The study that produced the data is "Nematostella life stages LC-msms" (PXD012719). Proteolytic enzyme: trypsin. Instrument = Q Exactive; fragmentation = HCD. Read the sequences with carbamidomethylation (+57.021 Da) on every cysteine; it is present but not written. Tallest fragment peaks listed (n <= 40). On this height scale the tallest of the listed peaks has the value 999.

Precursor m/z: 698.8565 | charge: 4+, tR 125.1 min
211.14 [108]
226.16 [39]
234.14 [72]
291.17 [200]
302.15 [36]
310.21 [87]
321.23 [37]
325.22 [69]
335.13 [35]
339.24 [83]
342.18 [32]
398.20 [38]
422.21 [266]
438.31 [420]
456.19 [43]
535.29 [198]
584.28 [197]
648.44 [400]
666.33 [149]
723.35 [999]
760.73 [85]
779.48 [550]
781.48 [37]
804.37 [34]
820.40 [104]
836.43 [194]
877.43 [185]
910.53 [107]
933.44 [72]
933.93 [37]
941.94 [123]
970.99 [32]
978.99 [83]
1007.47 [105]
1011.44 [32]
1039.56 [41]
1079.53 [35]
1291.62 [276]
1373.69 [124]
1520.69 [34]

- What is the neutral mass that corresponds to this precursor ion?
  The value is 2791.397 Da, the product of (m/z − 1.00728) and 4.

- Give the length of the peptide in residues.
  Its length is 25 residues.

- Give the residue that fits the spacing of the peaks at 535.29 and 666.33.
  The distance between the peaks is 131.04, which fits the residue mass of methionine (M), 131.04.

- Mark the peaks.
  y2	234.14
y3	291.17
y4	422.21
y5	535.29
y6	666.33
y7	723.35
y8	836.43
y10	1079.53
y12	1291.62
y15++	820.40
y16++	877.43
y17++	941.94
y18++	1007.47
b2	226.16
b3	339.24
b4	438.31
b6	648.44
b7	779.48
b8	910.53
b9	1039.56
b12	1373.69
b17++	978.99
b3-H2O	321.23
b4-NH3++	211.14
internal LGM	302.15
internal PIV	310.21
internal NGY	335.13
internal PLM	342.18
internal KPDG	398.20
internal PDGW	456.19

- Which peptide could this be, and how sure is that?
  KPIVPLMMENGYKPDGWLGMIMGSK
Confidence: secure
Close rivals: n/a